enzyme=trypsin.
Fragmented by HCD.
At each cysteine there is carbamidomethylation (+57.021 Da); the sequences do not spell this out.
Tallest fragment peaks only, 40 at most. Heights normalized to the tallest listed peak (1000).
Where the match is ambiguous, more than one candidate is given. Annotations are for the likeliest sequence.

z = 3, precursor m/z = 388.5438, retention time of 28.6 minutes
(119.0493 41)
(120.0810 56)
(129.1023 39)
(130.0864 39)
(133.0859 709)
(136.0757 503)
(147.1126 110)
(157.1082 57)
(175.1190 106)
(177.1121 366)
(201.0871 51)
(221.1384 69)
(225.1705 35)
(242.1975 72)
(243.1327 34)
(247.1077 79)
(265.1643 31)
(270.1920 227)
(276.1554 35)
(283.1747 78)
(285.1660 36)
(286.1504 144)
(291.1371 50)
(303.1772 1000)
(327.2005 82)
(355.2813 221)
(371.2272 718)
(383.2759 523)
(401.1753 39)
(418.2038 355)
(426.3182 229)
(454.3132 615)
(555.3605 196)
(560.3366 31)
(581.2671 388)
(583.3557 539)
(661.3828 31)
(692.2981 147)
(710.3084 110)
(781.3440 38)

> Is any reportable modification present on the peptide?
No, none.

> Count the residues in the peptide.
Its length is 9 residues.

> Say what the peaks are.
y1+ 175.1190
y2+ 303.1772
y3+ 418.2038
y4+ 581.2671
y4++ 291.1371
y5+ 710.3084
y6+ 781.3440
b2+ 270.1920
b3+ 383.2759
b4+ 454.3132
b5+ 583.3557
y1-H2O+ 157.1082
y2-H2O+ 285.1660
y2-NH3+ 286.1504
y3-NH3+ 401.1753
y5-H2O+ 692.2981
b5-H2O++ 283.1747
a2+ 242.1975
a3+ 355.2813
a4+ 426.3182
a5+ 555.3605
int(AE) 201.0871
Y immonium 136.0757

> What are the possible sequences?
RLIAEYDQR
Match probability: 99%

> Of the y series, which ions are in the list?
y1, y2, y3, y4, y5 and y6.

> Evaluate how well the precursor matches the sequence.
Theoretical m/z = 388.5438, thus error = +0.1 ppm.